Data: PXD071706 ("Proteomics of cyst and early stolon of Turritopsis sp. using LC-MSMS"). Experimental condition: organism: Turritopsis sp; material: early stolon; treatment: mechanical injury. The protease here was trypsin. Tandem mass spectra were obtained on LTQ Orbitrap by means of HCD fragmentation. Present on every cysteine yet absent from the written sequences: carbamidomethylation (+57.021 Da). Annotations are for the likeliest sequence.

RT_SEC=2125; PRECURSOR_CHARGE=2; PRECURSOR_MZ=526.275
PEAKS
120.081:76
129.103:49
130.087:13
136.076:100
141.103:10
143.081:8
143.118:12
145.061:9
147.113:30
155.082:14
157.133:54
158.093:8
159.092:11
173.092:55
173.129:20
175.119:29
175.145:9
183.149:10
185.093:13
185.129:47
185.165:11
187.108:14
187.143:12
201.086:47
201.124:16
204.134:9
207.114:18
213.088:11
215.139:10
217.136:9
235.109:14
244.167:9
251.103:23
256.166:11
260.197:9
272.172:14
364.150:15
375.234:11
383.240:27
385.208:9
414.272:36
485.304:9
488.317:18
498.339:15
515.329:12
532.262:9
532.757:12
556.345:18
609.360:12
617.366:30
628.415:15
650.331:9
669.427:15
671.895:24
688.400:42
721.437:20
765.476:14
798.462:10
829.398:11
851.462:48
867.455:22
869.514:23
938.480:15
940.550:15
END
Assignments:
175.119 y1 +R
375.234 y3 +SL
488.317 y4 +L
617.366 y5 +E
688.400 y6 +A
851.462 y7 +Y
201.086 b2 +AE
364.150 b3 +Y
158.093 y1-NH3
173.092 a2
136.076 Imm-Y
Candidates, best first:
#1 AEYAELSLR: 0.99
Modified residues: none
Elemental formula: C46H74N12O16
Matched intensity: 30%
Backbone bonds with an ion: 6 of 8
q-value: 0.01
Order not shown by the fragments: A1-E2, S7-L8